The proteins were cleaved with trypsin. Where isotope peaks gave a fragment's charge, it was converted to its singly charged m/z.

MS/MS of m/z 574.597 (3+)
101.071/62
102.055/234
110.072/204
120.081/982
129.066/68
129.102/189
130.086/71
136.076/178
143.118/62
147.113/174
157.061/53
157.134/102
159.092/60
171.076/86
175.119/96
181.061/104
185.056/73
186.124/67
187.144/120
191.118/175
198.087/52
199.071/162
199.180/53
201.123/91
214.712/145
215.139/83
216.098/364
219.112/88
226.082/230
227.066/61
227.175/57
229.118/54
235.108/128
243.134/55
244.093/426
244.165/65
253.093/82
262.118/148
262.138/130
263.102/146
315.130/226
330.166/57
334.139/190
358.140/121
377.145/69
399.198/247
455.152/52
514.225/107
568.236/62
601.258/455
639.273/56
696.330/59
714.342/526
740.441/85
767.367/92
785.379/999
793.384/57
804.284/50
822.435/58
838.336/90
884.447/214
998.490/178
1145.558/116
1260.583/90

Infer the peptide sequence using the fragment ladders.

Precursor record: m/z 574.597 | charge 3+ | neutral mass 1720.769 Da.

The y-ion series, read from the C-terminus, with a start of 19.018 (water plus a proton):
y1 147.113: +128.095 = K
y2 262.138: +115.025 = D
y3 399.198: +137.060 = H
y4 514.225: +115.027 = D
y5 601.258: +87.033 = S
y6 714.342: +113.084 = L/I
y7 785.379: +71.037 = A
y8 884.447: +99.068 = V
y9 998.490: +114.043 = N
y10 1145.558: +147.068 = F
y11 1260.583: +115.025 = D
Last y -> MH+ (whole peptide): 461.19 = an open gap

b ladder, starting at 1.007 for a proton, read from the N-terminus:
b2 244.093: +243.086 = possibly D + Q, or E + N, or G + W
b3 315.130: +71.037 = A
b ion 838.336: +523.206 = an open gap

From b 315.130, y 1260.583 and the neutral mass: 147.07 = F

These singly charged ions give only part of the sequence: [gap 243.086]AFDFNVALSDHDK. L stands for leucine or isoleucine, which have the same mass.

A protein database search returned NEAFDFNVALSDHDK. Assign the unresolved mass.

The gap of 243.086 is NE, calculated 243.086.
Total: 1720.769 Da calculated, 1720.769 Da from the precursor.

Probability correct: 99%
Identified fragments:
ion	m/z
E immonium	102.055
H immonium	110.072
F immonium	120.081
y1-18	129.102
y1-17	130.086
y1	147.113
int(AF-28)	191.118
int(LS)	201.123
a2	216.098
int(AF)	219.112
b2-18	226.082
b2-17	227.066
int(FD-28)	235.108
b2	244.093
int(DH)	253.093
int(FN)	262.118
y2	262.138
int(FD)	263.102
b3	315.130
int(AFD)	334.139
int(DFN)	377.145
y3	399.198
int(SDHD)	455.152
y4	514.225
y5	601.258
y6-18	696.330
y6	714.342
y7-18	767.367
y7	785.379
b7	838.336
y8	884.447
y9	998.490
y10	1145.558
y11	1260.583